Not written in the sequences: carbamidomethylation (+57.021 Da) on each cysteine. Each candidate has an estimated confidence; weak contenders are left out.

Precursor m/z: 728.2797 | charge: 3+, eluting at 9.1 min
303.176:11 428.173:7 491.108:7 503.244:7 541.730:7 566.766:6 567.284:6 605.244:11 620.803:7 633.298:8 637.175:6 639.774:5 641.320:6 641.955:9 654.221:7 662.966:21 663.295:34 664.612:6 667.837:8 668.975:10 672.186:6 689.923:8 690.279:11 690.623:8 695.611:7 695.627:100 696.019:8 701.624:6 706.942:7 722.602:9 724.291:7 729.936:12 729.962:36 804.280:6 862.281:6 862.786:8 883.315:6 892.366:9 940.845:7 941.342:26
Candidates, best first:
#1 S[+79.9663]RS[+79.9663]CREDQKPVM[+15.9949]DDQR, 90%
Elemental formula: C77H133N29O37P2S2
Calculated monoisotopic mass: 2181.8334 Da
Bonds covered: 5 of 15
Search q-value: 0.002
Observed mass: 2181.817 Da
Residues whose order the peaks leave open: S1-S3, C4-D7, Q8-K9, P10-D13, Q15-R16
Fragment ions: 695.627 precursor-H3PO4³⁺, 605.244 b9-H3PO4²⁺, 303.176 y2, 722.602 precursor-NH3³⁺, 654.221 b9²⁺, 706.942 precursor-CH4SO³⁺, 491.108 b3, 940.845 b14²⁺, 883.315 b13²⁺, 566.766 y9²⁺

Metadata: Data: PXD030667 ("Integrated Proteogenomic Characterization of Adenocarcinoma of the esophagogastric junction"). The sample was obtained from Homo sapiens. The digestion used trypsin. What were the spectra measured on? autoflex.